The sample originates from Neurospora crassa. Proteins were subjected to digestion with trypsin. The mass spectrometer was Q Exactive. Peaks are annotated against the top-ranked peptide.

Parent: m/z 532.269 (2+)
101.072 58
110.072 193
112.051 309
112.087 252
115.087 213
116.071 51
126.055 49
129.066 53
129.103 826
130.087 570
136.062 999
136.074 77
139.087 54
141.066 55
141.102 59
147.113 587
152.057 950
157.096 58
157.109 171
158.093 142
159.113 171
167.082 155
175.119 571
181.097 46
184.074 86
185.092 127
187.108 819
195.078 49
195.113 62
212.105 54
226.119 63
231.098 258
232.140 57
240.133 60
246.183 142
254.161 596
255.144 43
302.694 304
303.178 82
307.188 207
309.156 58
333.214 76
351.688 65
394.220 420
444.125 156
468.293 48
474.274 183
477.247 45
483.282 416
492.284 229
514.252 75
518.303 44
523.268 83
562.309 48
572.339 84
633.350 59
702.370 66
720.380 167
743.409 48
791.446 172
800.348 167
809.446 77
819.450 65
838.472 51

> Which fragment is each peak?
147.113: y1 +K
246.183: y2 +V
333.214: y3 +S
572.339: y6 +PAA
254.161: b2 +RP
129.103: y1-H2O
130.087: y1-NH3
809.446: y9-H3PO4
307.188: b3-H2O
394.220: b4-H3PO4
562.309: b6-H3PO4
633.350: b7-H3PO4
720.380: b8-H3PO4
800.348: b8-H2O
819.450: b9-H3PO4
483.282: p-H3PO4++
523.268: p-H2O++
240.133: internal-PAA
112.087: imm R-NH3

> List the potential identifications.
1. RPAS(ph)PAASVK, high

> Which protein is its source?
non-specific serine/threonine protein kinase (stk-30, Q7RX41), residues 348 to 357.